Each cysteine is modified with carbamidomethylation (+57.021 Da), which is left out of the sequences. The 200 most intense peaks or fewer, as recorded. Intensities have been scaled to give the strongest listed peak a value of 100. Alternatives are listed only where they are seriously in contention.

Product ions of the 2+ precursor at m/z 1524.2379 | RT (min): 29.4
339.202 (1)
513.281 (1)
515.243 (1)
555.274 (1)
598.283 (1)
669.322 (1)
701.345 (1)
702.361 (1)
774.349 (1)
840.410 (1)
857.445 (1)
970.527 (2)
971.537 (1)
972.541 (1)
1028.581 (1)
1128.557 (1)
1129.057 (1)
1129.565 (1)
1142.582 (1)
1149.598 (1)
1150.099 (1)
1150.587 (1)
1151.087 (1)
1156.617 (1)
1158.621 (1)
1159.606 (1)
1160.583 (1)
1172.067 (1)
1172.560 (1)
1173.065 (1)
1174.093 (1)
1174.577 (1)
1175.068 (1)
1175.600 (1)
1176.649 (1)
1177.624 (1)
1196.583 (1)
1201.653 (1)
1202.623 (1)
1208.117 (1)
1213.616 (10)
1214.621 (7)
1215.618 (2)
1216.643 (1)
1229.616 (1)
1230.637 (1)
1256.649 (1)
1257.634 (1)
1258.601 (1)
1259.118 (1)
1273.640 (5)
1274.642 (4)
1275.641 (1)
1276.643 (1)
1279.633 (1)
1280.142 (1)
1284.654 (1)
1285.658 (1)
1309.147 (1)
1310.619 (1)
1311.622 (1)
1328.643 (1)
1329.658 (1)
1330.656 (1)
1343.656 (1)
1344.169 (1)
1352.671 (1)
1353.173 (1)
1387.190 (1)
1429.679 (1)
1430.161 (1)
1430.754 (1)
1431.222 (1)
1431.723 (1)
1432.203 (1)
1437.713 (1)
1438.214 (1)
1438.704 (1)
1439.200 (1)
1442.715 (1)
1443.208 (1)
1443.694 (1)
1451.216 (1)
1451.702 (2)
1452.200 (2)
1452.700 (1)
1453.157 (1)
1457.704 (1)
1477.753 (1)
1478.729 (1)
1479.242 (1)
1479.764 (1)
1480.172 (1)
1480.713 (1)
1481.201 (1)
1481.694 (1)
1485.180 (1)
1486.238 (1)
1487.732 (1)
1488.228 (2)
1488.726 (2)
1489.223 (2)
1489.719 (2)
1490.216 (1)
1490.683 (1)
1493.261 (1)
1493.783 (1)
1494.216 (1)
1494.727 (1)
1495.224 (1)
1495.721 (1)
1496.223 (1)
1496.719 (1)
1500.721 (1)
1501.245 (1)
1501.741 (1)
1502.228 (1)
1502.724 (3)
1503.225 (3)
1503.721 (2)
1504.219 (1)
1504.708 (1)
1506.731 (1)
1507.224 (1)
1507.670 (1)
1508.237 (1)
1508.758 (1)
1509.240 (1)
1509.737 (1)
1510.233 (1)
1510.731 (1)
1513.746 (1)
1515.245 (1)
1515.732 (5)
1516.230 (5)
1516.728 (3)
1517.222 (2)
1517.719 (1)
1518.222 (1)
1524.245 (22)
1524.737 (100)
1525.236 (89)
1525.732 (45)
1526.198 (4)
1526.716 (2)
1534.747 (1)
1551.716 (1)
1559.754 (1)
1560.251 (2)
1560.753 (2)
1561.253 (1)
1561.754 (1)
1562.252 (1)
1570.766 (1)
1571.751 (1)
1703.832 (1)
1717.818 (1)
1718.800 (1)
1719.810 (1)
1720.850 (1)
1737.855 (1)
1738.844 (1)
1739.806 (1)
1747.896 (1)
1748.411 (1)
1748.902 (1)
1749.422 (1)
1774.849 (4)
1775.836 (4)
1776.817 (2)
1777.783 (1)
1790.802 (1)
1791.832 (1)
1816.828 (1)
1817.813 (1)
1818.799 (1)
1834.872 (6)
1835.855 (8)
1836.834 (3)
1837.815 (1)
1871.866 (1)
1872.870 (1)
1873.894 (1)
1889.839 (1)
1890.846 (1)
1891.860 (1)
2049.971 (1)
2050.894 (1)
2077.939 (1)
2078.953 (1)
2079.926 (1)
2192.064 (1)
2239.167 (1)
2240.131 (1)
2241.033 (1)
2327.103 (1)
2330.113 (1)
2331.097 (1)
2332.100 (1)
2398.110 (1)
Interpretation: ATATSTTASPLRDGFGGQDGGELRPLQSEGA
Estimated confidence: highly likely, 90%
Could also be: none found
Mods: none | Chemical formula: C126H203N39O49 | Error: +0.7 ppm | Backbone bonds with an ion: 14 of 30 | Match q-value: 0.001 | Protein match: Prolyl hydroxylase EGLN2 (EGLN2, Q96KS0) | Protein positions: 66-96 | Observed mass: 3046.461 Da | Peptide ends: one end was not made by the enzyme | Order not shown by the fragments: A1-A8, P10-R12, G17-Q18, G21-E22, P25-E29, G30-A31
Explained peaks: PLQ internal = 339.20, b6-18 = 515.24, PLQSE internal = 555.27, y7 = 701.35, b9-18 = 774.35, y8-17 = 840.41, y8 = 857.45, y9 = 970.53, y9 iso1 = 971.54, y9 iso2 = 972.54, y22^2 = 1128.56, y22^2 iso1 = 1129.06, y22^2 iso2 = 1129.57, y11 = 1156.62, b12 = 1158.62, y23^2 = 1172.07, y23^2 iso1 = 1172.56, y23^2 iso2 = 1173.07, y12-17 = 1196.58, y12 = 1213.62, y12 iso1 = 1214.62, y12 iso2 = 1215.62, b13 = 1273.64, b13 iso1 = 1274.64, b13 iso2 = 1275.64, b13 iso3 = 1276.64, y13-18 = 1310.62, y13-17 = 1311.62, y13 = 1328.64, y13 iso1 = 1329.66, b14 = 1330.66, y27-17^2 = 1343.66, y27-17^2 iso1 = 1344.17, y29-17^2 = 1429.68, b29-17^2 = 1442.72, b29-17^2 iso1 = 1443.21, b29^2 = 1451.22, b15 = 1477.75, y15 = 1513.75, p-18^2 = 1515.25, p-17^2 = 1515.73, p-17^2 iso1 = 1516.23, p-17^2 iso2 = 1516.73, p-17^2 iso3 = 1517.22, p^2 = 1524.25, b16 = 1534.75, y16 = 1570.77, y17 = 1717.82, b18 = 1719.81, y18 = 1774.85, b19-18 = 1816.83, b19-17 = 1817.81, b19 = 1834.87, y19-18 = 1871.87, y19-18 iso1 = 1872.87, y19 = 1889.84, y19 iso1 = 1890.85, y19 iso2 = 1891.86, b22 = 2077.94, b22 iso1 = 2078.95, b24-17 = 2330.11, b24-17 iso1 = 2331.10, b24-17 iso2 = 2332.10

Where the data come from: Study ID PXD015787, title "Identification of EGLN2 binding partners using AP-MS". The sample under study is from Homo sapiens. Conditions of this sample: material: cell lysate GST pull-down; extract: GST affinity purification, tryptic peptides. Proteins were cut into peptides with trypsin. These are HCD spectra acquired on Q Exactive.